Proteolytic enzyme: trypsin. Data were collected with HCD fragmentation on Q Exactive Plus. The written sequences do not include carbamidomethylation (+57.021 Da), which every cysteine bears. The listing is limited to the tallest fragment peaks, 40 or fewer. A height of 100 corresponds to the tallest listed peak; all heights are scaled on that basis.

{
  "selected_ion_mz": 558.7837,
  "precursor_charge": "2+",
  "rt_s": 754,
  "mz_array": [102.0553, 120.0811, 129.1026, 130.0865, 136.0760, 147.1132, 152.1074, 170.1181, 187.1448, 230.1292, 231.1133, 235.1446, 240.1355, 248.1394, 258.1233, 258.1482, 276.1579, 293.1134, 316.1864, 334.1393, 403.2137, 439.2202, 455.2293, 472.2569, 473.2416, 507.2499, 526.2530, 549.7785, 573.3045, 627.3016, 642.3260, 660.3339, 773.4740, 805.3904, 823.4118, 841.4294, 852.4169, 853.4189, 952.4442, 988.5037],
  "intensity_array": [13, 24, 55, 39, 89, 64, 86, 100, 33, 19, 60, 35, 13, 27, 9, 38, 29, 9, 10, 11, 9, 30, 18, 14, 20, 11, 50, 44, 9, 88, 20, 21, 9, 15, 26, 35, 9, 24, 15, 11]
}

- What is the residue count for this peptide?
  Length: 8 residues.

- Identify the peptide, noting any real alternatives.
  1) QFK[hydroxyisobutyryl]TSYEK, good

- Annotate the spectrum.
  147.1132 [y1]; 276.1579 [y2]; 439.2202 [y3]; 526.2530 [y4]; 627.3016 [y5]; 841.4294 [y6]; 988.5037 [y7]; 129.1026 [y1-H2O]; 130.0865 [y1-NH3]; 258.1482 [y2-H2O]; 258.1233 [b2-H2O]; 472.2569 [b3-H2O]; 473.2416 [b3-NH3]; 573.3045 [b4-H2O]; 660.3339 [b5-H2O]; 952.4442 [b7-H2O]; 248.1394 [a2]; 549.7785 [precursor-H2O++]; 293.1134 [internal YE]; 316.1864 [internal K[hydroxyisobutyryl]T]; 102.0553 [Imm-E]; 120.0811 [Imm-F]; 136.0760 [Imm-Y]

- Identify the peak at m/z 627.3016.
  At m/z 627.3016 the ion is y5, which denotes the last 5 residues (TSYEK), charge 1+.